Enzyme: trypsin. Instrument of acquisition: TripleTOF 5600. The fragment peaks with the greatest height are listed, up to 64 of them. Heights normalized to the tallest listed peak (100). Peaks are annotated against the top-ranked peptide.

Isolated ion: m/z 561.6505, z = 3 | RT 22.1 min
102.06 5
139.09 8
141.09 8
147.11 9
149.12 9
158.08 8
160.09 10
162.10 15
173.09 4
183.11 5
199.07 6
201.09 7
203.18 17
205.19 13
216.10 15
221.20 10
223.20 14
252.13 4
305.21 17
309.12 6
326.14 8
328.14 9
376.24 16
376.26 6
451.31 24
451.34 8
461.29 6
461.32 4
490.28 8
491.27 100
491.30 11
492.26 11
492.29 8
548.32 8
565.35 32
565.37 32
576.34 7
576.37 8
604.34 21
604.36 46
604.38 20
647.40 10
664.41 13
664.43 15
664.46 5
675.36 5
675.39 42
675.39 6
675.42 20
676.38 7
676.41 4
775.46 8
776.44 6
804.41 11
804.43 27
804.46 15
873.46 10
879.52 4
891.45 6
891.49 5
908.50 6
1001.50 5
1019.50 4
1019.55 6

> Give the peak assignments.
y1 +K[iTRAQ8plex] 451.31 | y2 +N 565.37 | y3 +V 664.43 | y5 +SQ 879.52 | b2 +[iTRAQ8plex]-AD 491.27 | b3 +I 604.36 | b4 +A 675.39 | b5 +E 804.43 | b6 +S 891.49 | b7 +Q 1019.55 | y3-17 647.40 | y4-17 775.46 | b6-18 873.46 | a3 576.37 | a5 776.44 | immonium E 102.06

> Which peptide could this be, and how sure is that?
[iTRAQ8plex]-ADIAESQVNK[iTRAQ8plex] - 99%